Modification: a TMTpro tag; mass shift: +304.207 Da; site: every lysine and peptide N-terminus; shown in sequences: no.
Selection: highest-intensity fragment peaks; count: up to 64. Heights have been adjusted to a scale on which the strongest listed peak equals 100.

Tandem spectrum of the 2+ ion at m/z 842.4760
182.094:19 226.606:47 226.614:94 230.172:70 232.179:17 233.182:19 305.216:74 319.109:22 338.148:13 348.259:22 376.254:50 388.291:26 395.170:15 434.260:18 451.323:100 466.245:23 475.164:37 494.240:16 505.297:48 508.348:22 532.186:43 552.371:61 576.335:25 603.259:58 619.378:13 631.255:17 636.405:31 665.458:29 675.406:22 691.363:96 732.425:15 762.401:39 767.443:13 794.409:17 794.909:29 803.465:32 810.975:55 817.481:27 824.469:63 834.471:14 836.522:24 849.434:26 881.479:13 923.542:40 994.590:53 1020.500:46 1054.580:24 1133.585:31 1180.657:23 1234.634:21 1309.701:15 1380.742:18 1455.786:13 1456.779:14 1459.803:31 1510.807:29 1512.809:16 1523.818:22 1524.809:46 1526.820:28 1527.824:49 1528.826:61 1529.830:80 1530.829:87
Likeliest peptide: ELQGAPM[+15.9949]EGK 90%
Chemical formula: C60[13C]14H124N14[15N]4O23S; Precursor error: +12.8 ppm; Matched intensity: 15%; Bonds covered: 6 of 9; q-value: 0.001; From protein: Phosphoprotein associated with glycosphingolipid-enriched microdomains 1 (Pag1, Q3U1F9); Residues: 209-218; Protein's organism: Mus musculus; Measured neutral mass: 1682.937 Da; Stretches of unproven order: L2-Q3, P6-E8
Labelled peaks:
182.094 19 ?
226.606 47 ?
226.614 94 ?
230.172 70 ?
232.179 17 ?
233.182 19 ?
305.216 74 cleaved tag
319.109 22 ?
338.148 13 ?
348.259 22 ?
376.254 50 ?
388.291 26 ?
395.170 15 ?
434.260 18 b1
451.323 100 y1
466.245 23 ?
475.164 37 ?
494.240 16 ?
505.297 48 ?
508.348 22 y2
532.186 43 ?
552.371 61 ?
576.335 25 ?
603.259 58 ?
619.378 13 y3-H2O
631.255 17 ?
636.405 31 ?
665.458 29 ?
675.406 22 b3
691.363 96 ?
732.425 15 b4
762.401 39 ?
767.443 13 ?
794.409 17 ?
794.909 29 ?
803.465 32 b5
810.975 55 ?
817.481 27 y5-CH4SO
824.469 63 ?
834.471 14 ?
836.522 24 ?
849.434 26 ?
881.479 13 y5
923.542 40 ?
994.590 53 ?
1020.500 46 ?
1054.580 24 ?
1133.585 31 ?
1180.657 23 ?
1234.634 21 ?
1309.701 15 ?
1380.742 18 ?
1455.786 13 ?
1456.779 14 ?
1459.803 31 ?
1510.807 29 ?
1512.809 16 ?
1523.818 22 ?
1524.809 46 ?
1526.820 28 ?
1527.824 49 ?
1528.826 61 ?
1529.830 80 ?
1530.829 87 ?
Looks chimeric with: AEADASGNLTK [z=2] - b2 505.297, y2 552.371, b3 576.335, y3 665.458, b4 691.363, b5 762.401, y5 836.522, b6 849.434, y7 994.590, b8 1020.500, b9 1133.585, y9 1180.657, b10 1234.634, y10 1309.701

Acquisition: Species: Mus musculus. Protein cleavage by trypsin. The instrument was Orbitrap Exploris 480, and the fragmentation method was HCD.